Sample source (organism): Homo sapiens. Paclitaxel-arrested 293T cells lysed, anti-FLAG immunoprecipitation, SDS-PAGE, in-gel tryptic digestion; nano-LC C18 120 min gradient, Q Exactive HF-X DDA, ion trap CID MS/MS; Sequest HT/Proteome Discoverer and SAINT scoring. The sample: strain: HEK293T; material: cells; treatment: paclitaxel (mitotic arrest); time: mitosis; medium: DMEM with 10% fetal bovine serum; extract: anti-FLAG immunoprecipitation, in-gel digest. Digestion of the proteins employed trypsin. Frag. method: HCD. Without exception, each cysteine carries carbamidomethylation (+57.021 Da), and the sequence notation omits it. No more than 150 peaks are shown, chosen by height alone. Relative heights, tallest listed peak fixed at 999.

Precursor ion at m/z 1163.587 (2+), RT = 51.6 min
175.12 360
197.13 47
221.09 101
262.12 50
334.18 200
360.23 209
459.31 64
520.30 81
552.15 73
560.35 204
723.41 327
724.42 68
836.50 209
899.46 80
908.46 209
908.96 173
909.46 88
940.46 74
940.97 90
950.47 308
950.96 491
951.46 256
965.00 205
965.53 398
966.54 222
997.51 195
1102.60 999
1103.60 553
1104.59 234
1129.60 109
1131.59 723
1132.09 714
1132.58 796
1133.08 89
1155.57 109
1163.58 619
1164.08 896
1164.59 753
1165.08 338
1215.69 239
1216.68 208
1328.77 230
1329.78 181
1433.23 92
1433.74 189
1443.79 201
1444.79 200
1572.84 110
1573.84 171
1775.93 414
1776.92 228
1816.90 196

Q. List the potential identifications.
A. YGIICM[Oxidation]EDLIHEIYTVGKR
Confidence in the match: confident, 99%

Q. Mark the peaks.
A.
175.12	y(1)
221.09	b(2)
334.18	b(3)
360.23	y(3)
459.31	y(4)
552.15	internal CM[Oxidation]ED
560.35	y(5)
723.41	y(6)
724.42	y(6) 13C
836.50	y(7)
908.46	y(15)-CH4SO^2+
908.96	y(15)-CH4SO^2+ 13C
909.46	y(15)-CH4SO^2+ 13C2
940.46	y(15)^2+
1102.60	y(9)
1103.60	y(9) 13C
1104.59	y(9) 13C2
1131.59	precursor-CH4SO^2+
1132.09	precursor-CH4SO^2+ 13C
1132.58	precursor-CH4SO^2+ 13C2
1133.08	precursor-CH4SO^2+ 13C3
1163.58	precursor^2+
1164.08	precursor^2+ 13C
1215.69	y(10)
1328.77	y(11)
1329.78	y(11) 13C
1443.79	y(12)
1444.79	y(12) 13C
1572.84	y(13)
1573.84	y(13) 13C

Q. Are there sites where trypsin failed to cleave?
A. The chain stayed uncut after K18, which makes 1.